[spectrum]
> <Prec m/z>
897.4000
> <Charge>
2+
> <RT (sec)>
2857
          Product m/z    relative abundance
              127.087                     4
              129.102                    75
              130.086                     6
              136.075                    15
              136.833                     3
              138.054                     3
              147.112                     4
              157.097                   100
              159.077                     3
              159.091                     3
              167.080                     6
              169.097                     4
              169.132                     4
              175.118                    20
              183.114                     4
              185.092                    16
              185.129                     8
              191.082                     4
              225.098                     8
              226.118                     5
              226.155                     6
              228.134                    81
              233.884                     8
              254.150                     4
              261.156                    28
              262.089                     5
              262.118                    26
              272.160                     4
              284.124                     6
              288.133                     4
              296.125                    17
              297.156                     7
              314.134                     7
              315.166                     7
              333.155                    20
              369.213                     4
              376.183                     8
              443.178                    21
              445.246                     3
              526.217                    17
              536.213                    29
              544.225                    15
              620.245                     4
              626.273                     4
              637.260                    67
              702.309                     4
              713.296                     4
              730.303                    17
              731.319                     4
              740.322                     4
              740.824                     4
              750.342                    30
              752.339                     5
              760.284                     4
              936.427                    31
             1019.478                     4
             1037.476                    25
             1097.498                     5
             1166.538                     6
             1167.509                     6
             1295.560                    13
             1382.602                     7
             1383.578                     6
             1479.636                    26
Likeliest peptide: [+43.0058]-LASPSEETWITC[+57.0215]DNK (prob. 90%)
Calculated mass: 1792.7938 Da
Cleavages seen: 13 of 14
From protein: Scavenger receptor cysteine-rich type 1 protein M130 (CD163, Q86VB7)
Position in protein: 914-928
Organism: Homo sapiens
Observed mass: 1792.785 Da
Peaks accounted for: 157.097 = b_1 | 228.134 = b_2 | 129.102 = a_1 | 637.260 = y_5 | 936.427 = y_7 | 750.342 = y_6 | 536.213 = y_4 | 261.156 = y_2 | 1479.636 = y_12 | 1037.476 = y_8 | 443.178 = int. PSEE | 296.125 = int. PSE-H2O | 730.303 = int. PSEETW | 185.092 = int. SP | 544.225 = int. PSEET | 1295.560 = y_10 | 376.183 = y_3 | 315.166 = b_3 | 1382.602 = y_11 | 297.156 = b_3-H2O | 314.134 = int. PSE | 130.086 = y_1-NH3 | 167.080 = int. SP-H2O | 147.112 = y_1 | 740.824 = y_12++ isotope | 731.319 = y_12-H2O++ | 740.322 = y_12++ | 288.133 = int. TW | 159.077 = int. AS | 159.091 = imm(W)

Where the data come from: Source organism: Homo sapiens. The sample: material: lung tissue; clinical group: lung squamous cell carcinoma tumor; method: label-free LC-MS/MS, Q Exactive, basic reversed-phase fractionation; fraction: bRPLC fraction 07. Enzyme used for proteolysis: trypsin. Fragmentation = HCD.